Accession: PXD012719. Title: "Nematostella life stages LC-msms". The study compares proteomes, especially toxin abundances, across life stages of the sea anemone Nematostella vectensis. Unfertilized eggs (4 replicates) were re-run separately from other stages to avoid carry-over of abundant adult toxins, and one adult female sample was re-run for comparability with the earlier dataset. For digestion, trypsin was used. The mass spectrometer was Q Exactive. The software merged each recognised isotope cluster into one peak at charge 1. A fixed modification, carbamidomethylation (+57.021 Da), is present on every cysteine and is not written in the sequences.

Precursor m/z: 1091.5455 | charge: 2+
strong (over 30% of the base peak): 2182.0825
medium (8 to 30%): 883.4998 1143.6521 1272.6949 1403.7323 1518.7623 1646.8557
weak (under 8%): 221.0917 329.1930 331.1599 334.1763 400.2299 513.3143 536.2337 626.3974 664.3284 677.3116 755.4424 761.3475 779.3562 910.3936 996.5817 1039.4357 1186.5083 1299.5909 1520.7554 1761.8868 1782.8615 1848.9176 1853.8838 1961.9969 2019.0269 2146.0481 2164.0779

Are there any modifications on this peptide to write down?
No reportable modification.

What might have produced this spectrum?
YGLSDKDMEFIQELIAGPR
Estimated probability: 0.99
Next best: none

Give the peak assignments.
329.19: y3; 400.23: y4; 513.31: y5; 626.40: y6; 755.44: y7; 883.50: y8; 996.58: y9; 1143.65: y10; 1272.69: y11; 1403.73: y12; 1518.76: y13; 1646.86: y14; 1761.89: y15; 1848.92: y16; 1962.00: y17; 2019.03: y18; 221.09: b2; 334.18: b3; 536.23: b5; 664.33: b6; 779.36: b7; 910.39: b8; 1039.44: b9; 1186.51: b10; 1299.59: b11; 1782.86: b15; 1853.88: b16; 761.35: b7-H2O; 2182.08: prec; 331.16: SDK internal

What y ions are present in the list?
y3, y4, y5, y6, y7, y8, y9, y10, y11, y12, y13, y14, y15, y16, y17 and y18.

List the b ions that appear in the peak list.
b2, b3, b5, b6, b7, b8, b9, b10, b11, b15 and b16.

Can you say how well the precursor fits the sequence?
The theoretical value, m/z 1091.5461, yields a relative error of -0.5 ppm.